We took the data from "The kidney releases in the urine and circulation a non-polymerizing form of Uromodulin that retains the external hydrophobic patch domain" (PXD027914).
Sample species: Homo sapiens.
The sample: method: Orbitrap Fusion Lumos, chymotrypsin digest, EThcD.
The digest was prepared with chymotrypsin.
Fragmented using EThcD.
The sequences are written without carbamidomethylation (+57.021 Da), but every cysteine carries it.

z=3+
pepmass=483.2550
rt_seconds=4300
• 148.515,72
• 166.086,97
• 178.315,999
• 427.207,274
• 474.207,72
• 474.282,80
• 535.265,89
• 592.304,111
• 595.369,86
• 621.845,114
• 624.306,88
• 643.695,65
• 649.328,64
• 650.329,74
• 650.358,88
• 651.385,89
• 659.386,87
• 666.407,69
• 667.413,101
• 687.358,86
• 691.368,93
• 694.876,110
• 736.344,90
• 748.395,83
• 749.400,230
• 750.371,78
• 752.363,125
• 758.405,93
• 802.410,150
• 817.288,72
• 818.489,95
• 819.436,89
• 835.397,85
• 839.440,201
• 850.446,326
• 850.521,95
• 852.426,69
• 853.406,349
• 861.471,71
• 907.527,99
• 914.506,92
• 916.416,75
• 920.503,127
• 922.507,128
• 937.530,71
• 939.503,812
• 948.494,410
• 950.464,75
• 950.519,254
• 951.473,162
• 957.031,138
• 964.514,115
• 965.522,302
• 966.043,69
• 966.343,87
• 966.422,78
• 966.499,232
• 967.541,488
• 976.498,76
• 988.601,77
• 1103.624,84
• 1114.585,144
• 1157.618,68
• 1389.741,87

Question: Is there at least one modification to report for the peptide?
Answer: The answer is no.

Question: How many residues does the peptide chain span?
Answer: The peptide has 13 residues.

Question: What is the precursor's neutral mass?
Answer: Using (m/z − 1.00728) × 3, the mass is 1446.743 Da.

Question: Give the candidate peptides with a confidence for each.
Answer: QDLVDAVRAEKGF
Conf.: confident, 98%

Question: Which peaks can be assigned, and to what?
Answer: 166.086: y1, 535.265: z5, 621.845: c11++, 650.358: c12++, 691.368: z6, 758.405: c7, 861.471: z8, 914.506: c8, 976.498: z9, 1114.585: c10

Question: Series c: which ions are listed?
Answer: c7, c8, c10, c11 and c12.

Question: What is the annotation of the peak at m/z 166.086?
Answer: At m/z 166.086 the ion is y1, which denotes the last residue (F), charge 1+.